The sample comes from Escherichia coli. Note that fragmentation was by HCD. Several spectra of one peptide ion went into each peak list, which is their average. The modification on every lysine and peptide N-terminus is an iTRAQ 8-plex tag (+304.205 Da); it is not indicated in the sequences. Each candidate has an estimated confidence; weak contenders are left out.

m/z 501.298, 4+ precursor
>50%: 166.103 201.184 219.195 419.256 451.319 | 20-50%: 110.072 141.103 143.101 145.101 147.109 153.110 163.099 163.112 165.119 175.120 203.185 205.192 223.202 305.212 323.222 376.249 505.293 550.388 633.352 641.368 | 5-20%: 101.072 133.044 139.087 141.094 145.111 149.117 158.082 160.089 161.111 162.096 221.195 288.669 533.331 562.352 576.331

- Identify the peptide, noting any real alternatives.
  NVDKTDAAQK
Confidence in the match: 99%

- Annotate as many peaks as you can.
  101.072 is Imm-Q | 305.212 is intact tag | 419.256 is b1 | 451.319 is y1 | 533.331 is b4^2 | 562.352 is y2-NH3 | 633.352 is b3 | 641.368 is b6^2

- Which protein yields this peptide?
  Chaperone SurA (surA, P0ABZ6), residues 385 to 394.